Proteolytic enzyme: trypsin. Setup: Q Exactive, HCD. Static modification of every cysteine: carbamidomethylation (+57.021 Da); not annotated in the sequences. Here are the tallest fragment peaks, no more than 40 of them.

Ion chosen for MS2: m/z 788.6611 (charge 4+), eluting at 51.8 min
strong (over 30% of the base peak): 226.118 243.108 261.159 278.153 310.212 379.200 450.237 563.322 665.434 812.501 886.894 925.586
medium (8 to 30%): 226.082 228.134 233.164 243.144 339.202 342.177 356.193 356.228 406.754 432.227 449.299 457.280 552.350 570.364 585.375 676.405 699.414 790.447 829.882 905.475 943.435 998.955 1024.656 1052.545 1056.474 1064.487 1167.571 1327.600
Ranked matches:
* LNKPVIFLVNQLDSDKCDFDNLIATMK (prob. 99%)
Chemical formula: C140H227N35O43S2
Monoisotopic mass: 3150.6093 Da
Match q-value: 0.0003
Precursor neutral mass: 3150.615 Da
Stretches of unproven order: L1-N2, P4-V5, N10-Q11, D13-K16, M26-K27
Marked peaks:
228.134  b2
233.164  int. IF-CO
243.108  int. NQ
243.144  int. NK
261.159  int. IF
278.153  y2
310.212  int. PVI
339.202  b3-NH3
342.177  int. VNQ
356.193  int. NQL
356.228  b3
379.200  y3
406.754  b7^2
432.227  y4-H2O
450.237  y4
457.280  int. PVIF
552.350  b5
563.322  y5
570.364  int. PVIFL
665.434  b6
676.405  y6
790.447  y7
812.501  b7
886.894  y15^2
905.475  y8
925.586  b8
943.435  y16^2
998.955  y17-NH3^2
1024.656  b9
1052.545  y9
1064.487  y18^2
1167.571  y10
1327.600  y11